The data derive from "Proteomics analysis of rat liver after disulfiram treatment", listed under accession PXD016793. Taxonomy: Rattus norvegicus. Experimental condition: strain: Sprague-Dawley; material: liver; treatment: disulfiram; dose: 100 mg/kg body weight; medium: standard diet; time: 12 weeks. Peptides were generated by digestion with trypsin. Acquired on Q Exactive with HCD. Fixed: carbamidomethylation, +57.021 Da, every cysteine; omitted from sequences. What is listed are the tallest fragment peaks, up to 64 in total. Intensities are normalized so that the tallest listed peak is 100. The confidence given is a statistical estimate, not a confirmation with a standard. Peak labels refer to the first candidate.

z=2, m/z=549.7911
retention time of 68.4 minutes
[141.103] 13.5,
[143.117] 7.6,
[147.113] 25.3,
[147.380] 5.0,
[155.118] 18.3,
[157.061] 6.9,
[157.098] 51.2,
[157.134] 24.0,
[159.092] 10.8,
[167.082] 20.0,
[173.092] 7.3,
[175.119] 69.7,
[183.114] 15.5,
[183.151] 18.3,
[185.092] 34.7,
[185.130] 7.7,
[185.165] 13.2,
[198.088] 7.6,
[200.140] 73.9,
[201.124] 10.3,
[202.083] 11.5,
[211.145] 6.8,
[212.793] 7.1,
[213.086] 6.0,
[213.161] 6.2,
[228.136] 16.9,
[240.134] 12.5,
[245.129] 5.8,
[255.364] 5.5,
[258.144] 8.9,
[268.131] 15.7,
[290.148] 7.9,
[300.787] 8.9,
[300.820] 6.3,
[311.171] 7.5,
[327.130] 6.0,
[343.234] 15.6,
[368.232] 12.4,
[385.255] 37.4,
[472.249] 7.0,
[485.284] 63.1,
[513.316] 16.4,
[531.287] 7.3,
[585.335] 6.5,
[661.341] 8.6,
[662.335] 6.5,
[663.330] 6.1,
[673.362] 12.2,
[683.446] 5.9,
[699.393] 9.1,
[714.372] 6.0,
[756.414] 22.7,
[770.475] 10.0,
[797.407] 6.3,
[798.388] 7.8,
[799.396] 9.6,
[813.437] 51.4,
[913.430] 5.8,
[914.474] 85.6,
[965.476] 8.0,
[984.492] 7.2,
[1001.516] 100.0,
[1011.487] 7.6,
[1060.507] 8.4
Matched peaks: 157.098 a2 | 159.092 imm. W | 167.082 b2-H2O | 175.119 y1 | 183.151 internal-PL-CO | 185.092 b2 | 211.145 internal-PL | 258.144 a3 | 268.131 b3-H2O | 368.232 y3-NH3 | 385.255 y3 | 513.316 y4 | 699.393 y5 | 756.414 y6 | 813.437 y7 | 984.492 y9-NH3 | 1001.516 y9
Peptide call: PSTGGWQPLR
Probability: 99%
Mods: none
Formula: C49H75N15O14
Theoretical neutral mass: 1097.5618 Da
Matched intensity: 44%
Backbone bonds with an ion: 8 of 9
Organism: Rattus norvegicus